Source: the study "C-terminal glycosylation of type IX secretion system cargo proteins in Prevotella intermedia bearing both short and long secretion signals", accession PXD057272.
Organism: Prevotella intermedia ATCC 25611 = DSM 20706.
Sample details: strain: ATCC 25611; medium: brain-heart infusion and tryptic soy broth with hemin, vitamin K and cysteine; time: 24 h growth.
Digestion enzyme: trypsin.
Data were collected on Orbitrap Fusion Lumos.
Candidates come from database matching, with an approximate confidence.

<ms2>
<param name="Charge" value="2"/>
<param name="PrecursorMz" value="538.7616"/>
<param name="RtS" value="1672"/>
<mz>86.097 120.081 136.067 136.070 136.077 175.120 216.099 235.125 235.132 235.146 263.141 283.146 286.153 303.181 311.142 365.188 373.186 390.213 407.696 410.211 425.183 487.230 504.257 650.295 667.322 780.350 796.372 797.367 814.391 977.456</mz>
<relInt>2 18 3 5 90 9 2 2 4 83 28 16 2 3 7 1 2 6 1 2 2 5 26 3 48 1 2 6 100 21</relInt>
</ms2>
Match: VYFYNSQR (prob. 99%)
Modifications: none
Chemical formula: C50H69N13O14
Theoretical neutral mass: 1075.5087 Da
Precursor error: -0.0 ppm
Backbone bonds with an ion: 7 of 7
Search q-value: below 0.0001
Observed mass: 1075.509 Da
Order not shown by the fragments: none
Peaks accounted for: y6 (814.391), immonium Y (136.077), a2 (235.146), y5 (667.322), b2 (263.141), y4 (504.257), y7 (977.456), immonium F (120.081), internal-YF-CO (283.146), y1 (175.120), internal-YF (311.142), y3 (390.213), y6-NH3 (797.367), y4-NH3 (487.230), y5-NH3 (650.295), y2 (303.181), y3-NH3 (373.186), y2-NH3 (286.153), b3 (410.211), internal-SQ (216.099), internal-FYN (425.183), y6^2 (407.696)